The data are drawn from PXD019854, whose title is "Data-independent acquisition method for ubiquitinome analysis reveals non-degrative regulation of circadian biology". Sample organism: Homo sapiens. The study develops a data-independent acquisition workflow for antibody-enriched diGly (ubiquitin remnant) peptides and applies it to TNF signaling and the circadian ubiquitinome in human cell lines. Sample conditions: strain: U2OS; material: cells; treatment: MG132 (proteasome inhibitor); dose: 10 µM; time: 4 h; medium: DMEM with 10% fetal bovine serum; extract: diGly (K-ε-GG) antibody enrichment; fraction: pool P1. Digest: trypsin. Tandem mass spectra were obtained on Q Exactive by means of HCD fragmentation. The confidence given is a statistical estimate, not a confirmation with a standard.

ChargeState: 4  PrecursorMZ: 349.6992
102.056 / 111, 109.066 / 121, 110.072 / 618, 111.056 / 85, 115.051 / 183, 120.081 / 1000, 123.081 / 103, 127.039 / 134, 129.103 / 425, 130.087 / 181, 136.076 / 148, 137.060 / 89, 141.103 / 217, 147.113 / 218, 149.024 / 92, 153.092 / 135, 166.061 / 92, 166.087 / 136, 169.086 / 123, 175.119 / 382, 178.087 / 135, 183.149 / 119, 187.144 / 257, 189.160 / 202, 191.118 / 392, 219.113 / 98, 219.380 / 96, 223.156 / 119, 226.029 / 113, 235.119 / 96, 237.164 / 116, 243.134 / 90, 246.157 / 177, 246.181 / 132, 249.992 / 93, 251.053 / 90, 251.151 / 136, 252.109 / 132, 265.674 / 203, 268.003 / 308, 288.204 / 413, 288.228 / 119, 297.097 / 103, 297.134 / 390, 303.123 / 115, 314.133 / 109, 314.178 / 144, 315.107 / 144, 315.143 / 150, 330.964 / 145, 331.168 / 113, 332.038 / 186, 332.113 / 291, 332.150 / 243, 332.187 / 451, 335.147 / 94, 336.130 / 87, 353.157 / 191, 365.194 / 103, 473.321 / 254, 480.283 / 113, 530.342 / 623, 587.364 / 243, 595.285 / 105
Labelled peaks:
175.119 → y1 +R
288.204 → y2 +L
530.342 → y3 +K[GG]
265.674 → y3 2+
587.364 → y4 +G
353.157 → b3 +TNH
595.285 → b5 +IE
335.147 → b3-H2O
336.130 → b3-NH3
365.194 → internal-NHI
102.056 → imm E
110.072 → imm H
First choice: TNHIETLGK[GG]LR [confident, 99%]
PTMs: a diglycine remnant of ubiquitin on K9 | Chemical formula: C59H102N20O19 | Bonds covered: 6 of 10 | Protein: General transcription factor 3C polypeptide 1 (GTF3C1, Q12789) | Location: 270-280 | Protein's organism: Homo sapiens | Stretches of unproven order: T1-H3, I4-E5, T6-L7